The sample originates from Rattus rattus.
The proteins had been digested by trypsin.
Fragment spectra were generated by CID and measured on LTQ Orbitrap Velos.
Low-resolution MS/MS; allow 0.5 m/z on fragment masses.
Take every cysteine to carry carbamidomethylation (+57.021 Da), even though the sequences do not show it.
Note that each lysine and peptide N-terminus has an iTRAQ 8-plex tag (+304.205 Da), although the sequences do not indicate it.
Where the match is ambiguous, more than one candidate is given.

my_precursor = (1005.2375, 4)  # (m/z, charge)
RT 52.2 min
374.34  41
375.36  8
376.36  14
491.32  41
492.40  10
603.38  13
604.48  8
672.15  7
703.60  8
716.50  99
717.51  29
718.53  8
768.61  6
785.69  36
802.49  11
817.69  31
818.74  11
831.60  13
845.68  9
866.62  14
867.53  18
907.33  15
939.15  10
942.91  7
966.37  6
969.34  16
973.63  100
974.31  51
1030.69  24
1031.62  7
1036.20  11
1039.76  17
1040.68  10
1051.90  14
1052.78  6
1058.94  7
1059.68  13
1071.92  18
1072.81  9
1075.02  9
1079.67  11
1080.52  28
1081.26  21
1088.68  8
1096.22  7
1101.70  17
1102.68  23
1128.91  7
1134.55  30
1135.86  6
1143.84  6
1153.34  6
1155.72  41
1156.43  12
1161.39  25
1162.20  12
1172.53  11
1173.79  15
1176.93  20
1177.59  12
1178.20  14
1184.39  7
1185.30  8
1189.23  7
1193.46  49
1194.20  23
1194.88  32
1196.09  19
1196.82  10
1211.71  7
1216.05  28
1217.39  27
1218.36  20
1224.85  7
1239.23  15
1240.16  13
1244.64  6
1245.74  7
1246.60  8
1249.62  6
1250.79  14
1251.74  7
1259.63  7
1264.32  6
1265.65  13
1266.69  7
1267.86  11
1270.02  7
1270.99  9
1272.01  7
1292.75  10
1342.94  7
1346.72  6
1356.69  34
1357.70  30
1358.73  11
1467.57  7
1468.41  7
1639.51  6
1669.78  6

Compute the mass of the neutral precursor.
A neutral mass of 4016.921 Da follows from (m/z − 1.00728) × 4.

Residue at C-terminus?
That is arginine (R).

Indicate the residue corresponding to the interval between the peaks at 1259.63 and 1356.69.
Observed 97.06, residue mass 97.05, matched to proline (P).

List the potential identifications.
  ADLM[Oxidation]DRLQAALDNEAGGRPAM[Oxidation]EPGNGSLDLGGDAAGR (0.99)

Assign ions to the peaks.
374.34 = y4, 375.36 = y4 M+1, 376.36 = b1, 491.32 = b2, 492.40 = b2 M+1, 603.38 = y7, 703.60 = b10++, 716.50 = y8, 717.51 = y8 M+1, 817.69 = b12++, 831.60 = y9, 866.62 = b5, 939.15 = b14++, 1036.20 = y22++, 1051.90 = y32+++, 1071.92 = y23++, 1088.68 = y12, 1176.93 = y35+++, 1177.59 = b32+++, 1193.46 = y25++, 1245.74 = b8-H2O, 1250.79 = y26++, 1259.63 = y14, 1342.94 = y28++, 1356.69 = y15, 1357.70 = y15 M+1

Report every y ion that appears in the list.
y4, y7, y8, y9, y12, y14, y15, y22, y23, y25, y26, y28, y32 and y35.

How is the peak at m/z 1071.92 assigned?
m/z 1071.92: y23++, the last 23 residues (AGGRPAMEPGNGSLDLGGDAAGR), charge 2+.